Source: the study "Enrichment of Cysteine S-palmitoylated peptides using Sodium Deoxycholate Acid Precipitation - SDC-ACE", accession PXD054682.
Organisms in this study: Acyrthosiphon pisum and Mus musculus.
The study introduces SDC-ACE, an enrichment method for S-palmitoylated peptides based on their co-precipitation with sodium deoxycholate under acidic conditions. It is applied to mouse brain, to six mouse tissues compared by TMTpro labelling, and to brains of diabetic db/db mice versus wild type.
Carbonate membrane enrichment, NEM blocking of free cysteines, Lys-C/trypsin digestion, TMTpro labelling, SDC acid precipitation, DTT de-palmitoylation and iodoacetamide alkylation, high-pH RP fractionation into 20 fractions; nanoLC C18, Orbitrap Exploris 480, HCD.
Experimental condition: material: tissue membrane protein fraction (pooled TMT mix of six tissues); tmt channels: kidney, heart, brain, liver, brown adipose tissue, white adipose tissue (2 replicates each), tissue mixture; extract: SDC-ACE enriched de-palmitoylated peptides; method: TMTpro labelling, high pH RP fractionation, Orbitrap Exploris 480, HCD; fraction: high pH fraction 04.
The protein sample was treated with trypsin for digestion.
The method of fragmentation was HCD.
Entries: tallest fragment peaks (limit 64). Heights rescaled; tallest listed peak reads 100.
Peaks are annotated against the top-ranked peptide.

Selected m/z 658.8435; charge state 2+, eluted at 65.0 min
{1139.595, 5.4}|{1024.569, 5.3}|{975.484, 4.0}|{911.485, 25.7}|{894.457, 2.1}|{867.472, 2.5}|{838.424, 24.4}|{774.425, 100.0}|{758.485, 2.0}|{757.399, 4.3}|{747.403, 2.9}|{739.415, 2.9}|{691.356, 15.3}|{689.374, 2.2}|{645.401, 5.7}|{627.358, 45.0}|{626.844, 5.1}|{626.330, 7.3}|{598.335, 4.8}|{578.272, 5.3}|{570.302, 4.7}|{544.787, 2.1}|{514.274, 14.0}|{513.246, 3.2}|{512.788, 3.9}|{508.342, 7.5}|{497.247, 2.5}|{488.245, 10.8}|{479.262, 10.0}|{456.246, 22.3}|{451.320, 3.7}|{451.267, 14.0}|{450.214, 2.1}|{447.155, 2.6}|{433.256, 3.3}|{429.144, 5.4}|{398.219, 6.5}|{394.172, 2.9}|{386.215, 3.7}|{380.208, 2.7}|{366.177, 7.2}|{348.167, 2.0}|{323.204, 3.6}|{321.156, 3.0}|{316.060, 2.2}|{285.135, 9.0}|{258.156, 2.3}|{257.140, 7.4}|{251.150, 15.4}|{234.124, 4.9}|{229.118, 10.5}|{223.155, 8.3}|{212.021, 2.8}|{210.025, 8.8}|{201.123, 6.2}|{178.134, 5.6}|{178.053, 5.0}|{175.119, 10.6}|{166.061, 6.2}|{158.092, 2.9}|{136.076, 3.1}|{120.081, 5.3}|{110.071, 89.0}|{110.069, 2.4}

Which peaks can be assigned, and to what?
175.119 y1, 450.214 y3, 578.272 y4, 691.356 y5, 838.424 y6, 975.484 y7, 488.245 y7++, 544.787 y8++, 229.118 b2, 479.262 b4, 626.330 b5, 739.415 b6, 867.472 b7, 158.092 y1-NH3, 258.156 y2-CH4SO, 386.215 y3-CH4SO, 514.274 y4-CH4SO, 627.358 y5-CH4SO, 774.425 y6-CH4SO, 911.485 y7-CH4SO, 456.246 y7-CH4SO++, 1024.569 y8-CH4SO, 512.788 y8-CH4SO++, 1139.595 y9-CH4SO, 201.123 a2, 451.267 a4, 598.335 a5, 626.844 p-CH4SO++, 366.177 DLH internal, 398.219 LHF internal, 513.246 DLHF internal, 110.071 immonium H, 120.081 immonium F

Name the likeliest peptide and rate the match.
IDLHFLQQM(+15.99)R
Certainty: firm, 99%

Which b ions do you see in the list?
b2, b4, b5, b6 and b7.

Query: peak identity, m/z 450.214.
That peak, m/z 450.214, is y3: the last 3 residues (QMR), charge 1+.

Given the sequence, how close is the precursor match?
The error is +1.3 ppm relative to the theoretical m/z of 658.8426.